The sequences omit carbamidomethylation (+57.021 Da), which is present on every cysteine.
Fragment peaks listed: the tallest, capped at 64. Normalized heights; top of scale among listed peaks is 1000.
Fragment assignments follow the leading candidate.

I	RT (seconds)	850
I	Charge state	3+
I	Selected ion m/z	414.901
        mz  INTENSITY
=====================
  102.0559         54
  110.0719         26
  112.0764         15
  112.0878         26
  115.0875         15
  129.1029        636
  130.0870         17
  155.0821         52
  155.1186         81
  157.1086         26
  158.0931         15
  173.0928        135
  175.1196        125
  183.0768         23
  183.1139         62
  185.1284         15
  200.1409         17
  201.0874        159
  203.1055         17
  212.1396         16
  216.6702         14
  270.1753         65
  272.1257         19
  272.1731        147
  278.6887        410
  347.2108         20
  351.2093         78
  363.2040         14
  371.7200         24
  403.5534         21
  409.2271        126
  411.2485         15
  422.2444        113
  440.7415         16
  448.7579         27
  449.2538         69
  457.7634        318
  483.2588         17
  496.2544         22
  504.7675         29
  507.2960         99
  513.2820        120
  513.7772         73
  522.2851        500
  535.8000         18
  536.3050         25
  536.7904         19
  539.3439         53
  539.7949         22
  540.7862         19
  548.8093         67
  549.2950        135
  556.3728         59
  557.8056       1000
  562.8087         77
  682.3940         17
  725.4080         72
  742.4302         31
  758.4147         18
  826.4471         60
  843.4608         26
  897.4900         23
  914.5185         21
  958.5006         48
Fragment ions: 175.1196: y1, 272.1731: y2, 556.3728: y4, 278.6887: y4++, 742.4302: y6, 371.7200: y6++, 422.2444: y7++, 914.5185: y8, 457.7634: y8++, 522.2851: y9++, 557.8056: y10++, 200.1409: b2, 157.1086: y1-H2O, 158.0931: y1-NH3, 411.2485: y3-NH3, 539.3439: y4-NH3, 270.1753: y4-NH3++, 725.4080: y6-NH3, 363.2040: y6-NH3++, 826.4471: y7-NH3, 897.4900: y8-NH3, 448.7579: y8-H2O++, 449.2538: y8-NH3++, 513.2820: y9-H2O++, 513.7772: y9-NH3++, 549.2950: y10-NH3++, 183.1139: b2-NH3, 483.2588: b5-H2O, 409.2271: precursor-NH3+++, 155.0821: internal-AT-H2O, 173.0928: internal-AT, 183.0768: internal-AE-H2O, 201.0874: internal-AE, 272.1257: internal-AEA, 102.0559: E immonium, 112.0878: R-NH3 immonium
Best hit: KAEATGEKRPR
Probability correct: 90%
Calculated mass: 1241.6840 Da; Bond coverage: 8 of 10; Protein: High mobility group protein HMGI-C (HMGA2, P52926); Residues: 67-77; Observed mass: 1241.681 Da; Residues the ladder does not order: G6-E7, K8-R9

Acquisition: Source species: Homo sapiens. The sample: material: cell line; strain: OVCA433. The proteins had been digested by trypsin. The spectra were recorded with HCD fragmentation.